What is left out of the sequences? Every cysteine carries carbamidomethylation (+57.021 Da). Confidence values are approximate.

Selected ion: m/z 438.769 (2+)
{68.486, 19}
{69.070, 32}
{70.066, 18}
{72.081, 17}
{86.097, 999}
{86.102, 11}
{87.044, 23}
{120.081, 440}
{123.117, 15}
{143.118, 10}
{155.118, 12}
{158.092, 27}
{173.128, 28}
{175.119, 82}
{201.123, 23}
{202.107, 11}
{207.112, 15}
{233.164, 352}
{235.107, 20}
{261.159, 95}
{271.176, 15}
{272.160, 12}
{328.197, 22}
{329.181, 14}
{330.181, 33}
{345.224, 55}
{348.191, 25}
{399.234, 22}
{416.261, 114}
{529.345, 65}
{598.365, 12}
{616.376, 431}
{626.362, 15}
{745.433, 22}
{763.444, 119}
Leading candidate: IFSLAGLR
Confidence: 99%
Runners-up: nothing close
Formula: C41H69N11O10; Calculated monoisotopic mass: 875.5229 Da; Matched intensity: 94%; Backbone bonds with an ion: 6 of 7; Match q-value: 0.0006; From protein: Histidinol-phosphate aminotransferase (hisC, F4LW73); Residues: 235-242; Measured neutral mass: 875.523 Da
Annotation:
y1: 175.119
y3: 345.224
y4: 416.261
y5: 529.345
y6: 616.376
y7: 763.444
b2: 261.159
b3: 348.191
y1-17: 158.092
y2-17: 271.176
y3-17: 328.197
y4-17: 399.234
y6-18: 598.365
y7-18: 745.433
b3-18: 330.181
a2: 233.164
internal-SL-28: 173.128
internal-SL: 201.123
internal-FS-28: 207.112
internal-FS: 235.107
internal-SLA: 272.160
internal-SLAG: 329.181
immonium L/I: 86.097
immonium F: 120.081

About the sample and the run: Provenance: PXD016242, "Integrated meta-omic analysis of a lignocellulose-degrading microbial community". Sample details: organism: SEM1b microbial consortium (Ruminiclostridium thermocellum, Coprothermobacter proteolyticus, Methanothermobacter thermautotrophicus and others); material: cells from culture; medium: spruce cellulose medium; time: 13 h. Digestion enzyme: trypsin. For these measurements the instrument was Q Exactive and fragmentation was done by HCD.